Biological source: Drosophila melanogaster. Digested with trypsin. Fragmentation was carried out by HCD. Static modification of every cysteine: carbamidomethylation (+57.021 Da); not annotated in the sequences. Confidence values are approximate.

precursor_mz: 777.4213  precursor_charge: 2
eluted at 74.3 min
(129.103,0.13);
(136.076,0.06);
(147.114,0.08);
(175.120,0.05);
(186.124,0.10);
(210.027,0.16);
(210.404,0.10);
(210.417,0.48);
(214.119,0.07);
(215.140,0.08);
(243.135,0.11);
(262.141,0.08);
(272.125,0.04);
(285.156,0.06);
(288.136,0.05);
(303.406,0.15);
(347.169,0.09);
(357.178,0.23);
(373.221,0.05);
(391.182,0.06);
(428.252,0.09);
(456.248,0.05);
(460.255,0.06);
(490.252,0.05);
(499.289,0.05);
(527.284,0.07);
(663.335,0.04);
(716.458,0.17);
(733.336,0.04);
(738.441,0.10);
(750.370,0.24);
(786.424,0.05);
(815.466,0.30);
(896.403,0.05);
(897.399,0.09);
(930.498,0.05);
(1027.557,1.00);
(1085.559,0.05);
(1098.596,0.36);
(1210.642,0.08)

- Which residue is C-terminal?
  Residue: arginine (R).

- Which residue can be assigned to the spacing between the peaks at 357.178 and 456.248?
  The residue matching the gap of 99.070 is valine (V), residue mass 99.068.

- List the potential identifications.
  LENVAPSTLQQPTR 0.99

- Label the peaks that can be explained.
  175.120 [y1], 215.140 [a2], 243.135 [b2], 285.156 [internal-NVA], 357.178 [b3], 373.221 [y3], 428.252 [a4], 456.248 [b4], 499.289 [a5], 527.284 [b5], 930.498 [y8], 1027.557 [y9], 1098.596 [y10]

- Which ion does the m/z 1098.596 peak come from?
  m/z 1098.596 is due to y10, that is, the last 10 residues (APSTLQQPTR), charge 1+.

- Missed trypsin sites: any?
  There are none.

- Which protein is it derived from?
  RH04535p (Dmel\CG11655, Q9VXV4), residues 51 to 64.